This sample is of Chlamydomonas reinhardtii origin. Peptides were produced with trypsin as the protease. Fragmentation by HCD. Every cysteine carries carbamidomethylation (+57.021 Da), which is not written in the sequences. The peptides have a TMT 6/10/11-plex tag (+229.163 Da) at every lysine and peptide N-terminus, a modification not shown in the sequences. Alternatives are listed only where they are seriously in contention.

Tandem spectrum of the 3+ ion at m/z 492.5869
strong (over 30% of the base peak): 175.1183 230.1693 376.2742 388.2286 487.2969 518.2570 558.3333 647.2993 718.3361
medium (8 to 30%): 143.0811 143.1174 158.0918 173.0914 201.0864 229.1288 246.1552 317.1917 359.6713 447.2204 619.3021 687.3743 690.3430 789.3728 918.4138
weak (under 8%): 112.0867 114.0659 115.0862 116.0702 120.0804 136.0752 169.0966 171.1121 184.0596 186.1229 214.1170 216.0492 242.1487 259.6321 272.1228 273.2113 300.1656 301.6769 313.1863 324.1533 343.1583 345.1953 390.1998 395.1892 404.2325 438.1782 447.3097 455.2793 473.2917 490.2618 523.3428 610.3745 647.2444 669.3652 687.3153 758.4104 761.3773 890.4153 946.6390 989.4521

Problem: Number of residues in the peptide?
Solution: 13 residues long.

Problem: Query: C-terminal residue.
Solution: Arginine, i.e. R.

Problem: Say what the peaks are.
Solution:
- 175.1183: y1
- 246.1552: y2
- 317.1917: y3
- 388.2286: y4
- 487.2969: y5
- 558.3333: y6
- 687.3743: y7
- 758.4104: y8
- 390.1998: b1
- 447.2204: b2
- 518.2570: b3
- 647.2993: b4
- 718.3361: b5
- 789.3728: b6
- 918.4138: b7
- 989.4521: b8
- 158.0918: y1-17
- 229.1288: y2-17
- 300.1656: y3-17
- 669.3652: y7-18
- 490.2618: a3
- 619.3021: a4
- 690.3430: a5
- 761.3773: a6
- 890.4153: a7
- 115.0862: internal-AA-28
- 143.0811: internal-AA
- 143.1174: internal-AV-28
- 171.1121: internal-AV
- 173.0914: internal-AE-28
- 201.0864: internal-AE
- 214.1170: internal-AAA
- 242.1487: internal-AVA
- 272.1228: internal-AEA
- 313.1863: internal-AVAA
- 343.1583: internal-AEAA
- 112.0867: Imm-R-17
- 230.1693: whole tag

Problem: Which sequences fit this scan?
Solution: CGAEAAEAVAAAR - very strong